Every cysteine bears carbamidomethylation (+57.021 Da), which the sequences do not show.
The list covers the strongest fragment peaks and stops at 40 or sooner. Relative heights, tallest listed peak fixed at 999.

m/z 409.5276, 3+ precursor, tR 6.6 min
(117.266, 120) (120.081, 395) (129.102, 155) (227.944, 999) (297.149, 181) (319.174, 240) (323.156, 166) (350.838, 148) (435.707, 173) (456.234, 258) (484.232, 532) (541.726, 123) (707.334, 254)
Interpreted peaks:
319.174  y3 +GSR
456.234  y4 +H
297.149  y5++ +H
707.334  y6 +N
435.707  y7++ +Y
484.232  y8++ +P
323.156  y8+++
Peptide call: ASTPYNHHGSR (0.99)
Elemental formula: C51H75N19O17
Calculated mass: 1225.5588 Da
Precursor error: +1.7 ppm
Intensity explained: 48%
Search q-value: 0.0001
Precursor neutral mass: 1225.561 Da

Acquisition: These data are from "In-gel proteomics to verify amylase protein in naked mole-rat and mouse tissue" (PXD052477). The study's record names Mus musculus and Heterocephalus glaber. Experimental condition: extract: in-gel tryptic digest. The peptides result from digestion with trypsin. Instrument used: Orbitrap Exploris 480. Fragmentation used: HCD.